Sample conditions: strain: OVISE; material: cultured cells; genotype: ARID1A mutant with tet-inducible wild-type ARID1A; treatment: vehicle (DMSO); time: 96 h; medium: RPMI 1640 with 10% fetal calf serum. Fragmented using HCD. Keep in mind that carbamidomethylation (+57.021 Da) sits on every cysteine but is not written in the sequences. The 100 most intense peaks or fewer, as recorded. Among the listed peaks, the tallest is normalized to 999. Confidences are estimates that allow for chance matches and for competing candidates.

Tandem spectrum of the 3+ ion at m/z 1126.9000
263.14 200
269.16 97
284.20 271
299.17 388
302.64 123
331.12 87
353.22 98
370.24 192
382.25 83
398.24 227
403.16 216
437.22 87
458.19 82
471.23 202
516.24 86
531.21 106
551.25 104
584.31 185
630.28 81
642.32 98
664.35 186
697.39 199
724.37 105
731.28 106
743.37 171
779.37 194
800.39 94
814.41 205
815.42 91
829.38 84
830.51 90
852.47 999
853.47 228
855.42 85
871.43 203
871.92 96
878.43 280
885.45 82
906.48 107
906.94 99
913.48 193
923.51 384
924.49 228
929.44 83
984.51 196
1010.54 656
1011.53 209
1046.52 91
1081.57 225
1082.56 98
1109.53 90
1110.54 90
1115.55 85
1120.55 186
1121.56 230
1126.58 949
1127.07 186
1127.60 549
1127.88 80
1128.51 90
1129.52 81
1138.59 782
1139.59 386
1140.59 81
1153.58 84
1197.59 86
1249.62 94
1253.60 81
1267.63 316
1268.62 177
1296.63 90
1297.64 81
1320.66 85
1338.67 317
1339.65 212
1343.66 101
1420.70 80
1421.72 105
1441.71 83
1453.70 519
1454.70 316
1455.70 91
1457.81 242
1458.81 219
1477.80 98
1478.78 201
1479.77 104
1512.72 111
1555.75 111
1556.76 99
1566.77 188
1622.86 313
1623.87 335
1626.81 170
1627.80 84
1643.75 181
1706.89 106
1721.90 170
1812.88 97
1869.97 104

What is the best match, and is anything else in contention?
- VAAGVLCELAQDKEAADAIDAEGASAPLMELLH: confident, 99%

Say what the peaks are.
269.16 = y2, 299.17 = b4, 370.24 = a5, 382.25 = y3, 398.24 = b5, 403.16 = int LCE, 471.23 = int PLME, 584.31 = int PLMEL, 642.32 = y5, 697.39 = int PLMELL, 800.39 = b8, 852.47 = y7, 853.47 = y7 isotope, 871.43 = b17^2, 871.92 = b17^2 isotope, 906.94 = b18^2, 913.48 = b9, 923.51 = y8, 984.51 = b10, 1010.54 = y9, 1081.57 = y10, 1082.56 = y10 isotope, 1138.59 = y11, 1139.59 = y11 isotope, 1140.59 = y11 2nd isotope, 1249.62 = y12-18, 1267.63 = y12, 1268.62 = y12 isotope, 1320.66 = y13-18, 1338.67 = y13, 1453.70 = y14, 1454.70 = y14 isotope, 1455.70 = y14 2nd isotope, 1555.75 = b15, 1556.76 = b15 isotope, 1566.77 = y15, 1626.81 = b16, 1812.88 = b18

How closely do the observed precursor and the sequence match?
Error in ppm: +8.8 (calculated m/z 1126.8900).

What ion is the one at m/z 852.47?
The identity of the m/z 852.47 peak is y7: the last 7 residues (PLMELLH), charge 1+.

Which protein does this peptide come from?
Junction plakoglobin (JUP, P14923), residues 603 to 635.